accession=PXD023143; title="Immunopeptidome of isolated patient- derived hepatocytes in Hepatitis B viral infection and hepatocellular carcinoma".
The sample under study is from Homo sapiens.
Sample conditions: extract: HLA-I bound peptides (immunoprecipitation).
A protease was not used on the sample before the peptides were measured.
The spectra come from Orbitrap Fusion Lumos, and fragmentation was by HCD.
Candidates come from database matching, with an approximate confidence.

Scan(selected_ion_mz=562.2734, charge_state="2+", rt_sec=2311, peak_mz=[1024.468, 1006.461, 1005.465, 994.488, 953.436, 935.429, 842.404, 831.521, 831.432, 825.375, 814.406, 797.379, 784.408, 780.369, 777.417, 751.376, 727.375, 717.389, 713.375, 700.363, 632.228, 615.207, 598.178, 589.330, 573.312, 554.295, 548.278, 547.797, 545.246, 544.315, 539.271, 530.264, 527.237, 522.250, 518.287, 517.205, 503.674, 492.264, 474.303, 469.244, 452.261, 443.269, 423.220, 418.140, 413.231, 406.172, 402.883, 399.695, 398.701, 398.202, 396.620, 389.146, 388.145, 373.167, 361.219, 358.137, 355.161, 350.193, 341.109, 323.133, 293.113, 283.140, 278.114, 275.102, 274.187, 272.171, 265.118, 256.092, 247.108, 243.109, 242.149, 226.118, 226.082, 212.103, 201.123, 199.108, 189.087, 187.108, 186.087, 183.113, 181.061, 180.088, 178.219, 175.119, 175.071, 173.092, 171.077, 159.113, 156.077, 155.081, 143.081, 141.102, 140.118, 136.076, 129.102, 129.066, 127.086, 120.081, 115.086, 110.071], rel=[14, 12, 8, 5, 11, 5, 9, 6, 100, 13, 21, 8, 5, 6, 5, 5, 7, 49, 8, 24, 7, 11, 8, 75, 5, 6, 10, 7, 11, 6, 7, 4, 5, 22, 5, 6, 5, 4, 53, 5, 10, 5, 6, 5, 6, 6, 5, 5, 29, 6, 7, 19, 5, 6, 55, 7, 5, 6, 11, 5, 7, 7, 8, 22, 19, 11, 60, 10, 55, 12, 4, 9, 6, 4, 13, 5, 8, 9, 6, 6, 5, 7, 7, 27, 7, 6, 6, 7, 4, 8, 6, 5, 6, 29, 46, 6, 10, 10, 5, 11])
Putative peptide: EYNQDLSVR (99%)
Theoretical neutral mass: 1122.5306 Da; Mass error: +1.5 ppm; Explained intensity: 51%; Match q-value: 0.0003
Explained peaks: {"y1": 175.119, "y2": 274.187, "y3": 361.219, "y4": 474.303, "y5": 589.330, "y6": 717.389, "y7": 831.432, "y8": 994.488, "b2": 293.113, "y6-NH3": 700.363, "y6-H2O 2+": 350.193, "y7-NH3": 814.406, "b2-H2O": 275.102, "b3-H2O": 389.146, "b4-H2O": 517.205, "b5-H2O": 632.228, "a2": 265.118, "internal SV-CO": 159.113, "internal LS-H2O": 183.113, "internal SV": 187.108, "internal LS": 201.123, "internal NQ": 243.109, "internal YN": 278.114, "internal NQD": 358.137, "internal YNQ": 406.172, "Y immonium": 136.076}